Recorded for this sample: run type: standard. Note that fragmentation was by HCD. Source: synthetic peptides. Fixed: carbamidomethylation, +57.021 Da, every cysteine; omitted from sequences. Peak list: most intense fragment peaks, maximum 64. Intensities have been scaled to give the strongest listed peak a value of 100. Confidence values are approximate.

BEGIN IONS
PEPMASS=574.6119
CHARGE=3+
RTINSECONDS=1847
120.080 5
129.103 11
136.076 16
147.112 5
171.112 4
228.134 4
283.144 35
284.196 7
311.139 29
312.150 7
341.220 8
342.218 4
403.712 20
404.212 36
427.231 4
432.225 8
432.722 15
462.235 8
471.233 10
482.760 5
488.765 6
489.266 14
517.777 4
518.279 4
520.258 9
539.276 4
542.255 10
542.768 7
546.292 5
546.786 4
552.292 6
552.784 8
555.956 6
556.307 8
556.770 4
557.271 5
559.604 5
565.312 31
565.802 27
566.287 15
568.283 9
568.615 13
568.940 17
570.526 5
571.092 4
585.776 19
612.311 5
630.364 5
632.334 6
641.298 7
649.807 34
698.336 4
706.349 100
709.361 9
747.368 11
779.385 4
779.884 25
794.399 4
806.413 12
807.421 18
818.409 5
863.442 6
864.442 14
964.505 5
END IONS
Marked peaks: y11++ 706.349 | a2 283.144 | y10++ 649.807 | b2 311.139 | y12++ 779.884 | y9++ 585.776 | precursor-NH3+++ 568.940 | Imm-Y 136.076 | precursor-H2O+++ 568.615 | y1-H2O 129.103 | y11+++ 471.233 | y8++ 520.258 | y10-NH3++ 641.298 | Imm-F 120.080 | y1 147.112 | y6++ 427.231
Possible peptides: {"YFIQMADFHRHEK": "99%"}
Modified residues: none
Elemental formula: C79H112N22O20S
Monoisotopic mass: 1720.8144 Da
Mass error: -0.3 ppm
Intensity explained: 44%
Cleavages seen: 7 of 12
Stretches of unproven order: A6-D7, F8-E12